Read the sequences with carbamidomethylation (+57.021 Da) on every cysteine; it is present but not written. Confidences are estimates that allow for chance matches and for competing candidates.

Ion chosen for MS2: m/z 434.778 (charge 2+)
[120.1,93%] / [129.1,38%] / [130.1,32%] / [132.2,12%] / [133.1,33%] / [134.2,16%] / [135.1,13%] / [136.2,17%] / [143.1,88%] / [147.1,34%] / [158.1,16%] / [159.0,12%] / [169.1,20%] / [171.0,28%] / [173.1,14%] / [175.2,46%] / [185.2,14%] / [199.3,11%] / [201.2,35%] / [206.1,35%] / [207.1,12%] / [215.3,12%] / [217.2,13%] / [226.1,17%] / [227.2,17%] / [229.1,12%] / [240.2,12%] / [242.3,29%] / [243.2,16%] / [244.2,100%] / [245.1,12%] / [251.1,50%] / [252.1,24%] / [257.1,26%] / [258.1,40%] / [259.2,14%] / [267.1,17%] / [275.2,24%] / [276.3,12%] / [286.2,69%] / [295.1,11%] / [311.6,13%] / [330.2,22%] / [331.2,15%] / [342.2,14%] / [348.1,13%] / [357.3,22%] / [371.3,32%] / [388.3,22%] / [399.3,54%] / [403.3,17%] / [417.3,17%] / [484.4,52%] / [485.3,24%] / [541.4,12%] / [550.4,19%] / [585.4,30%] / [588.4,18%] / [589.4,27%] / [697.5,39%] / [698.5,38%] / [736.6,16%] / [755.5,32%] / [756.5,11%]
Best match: IGDIIIPK - 0.99
Mods: none
Formula: C41H73N9O11
Bonds covered: 7 of 7
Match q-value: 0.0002
Observed mass: 867.541 Da
Fragment assignments:
244.2  y2
143.1  a2
286.2  b3
399.3  b4
258.1  a3
698.5  y6
129.1  y1-18
147.1  y1
755.5  y7
171.0  b2
357.3  y3
227.2  y2-17
756.5  y7 isotope

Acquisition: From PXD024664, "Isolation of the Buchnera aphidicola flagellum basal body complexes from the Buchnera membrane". The biological source of the sample is Buchnera aphidicola str. APS (Acyrthosiphon pisum). The digestion used trypsin. The peptides were measured on Orbitrap Fusion. Expect fragment mass errors of up to 0.5 m/z.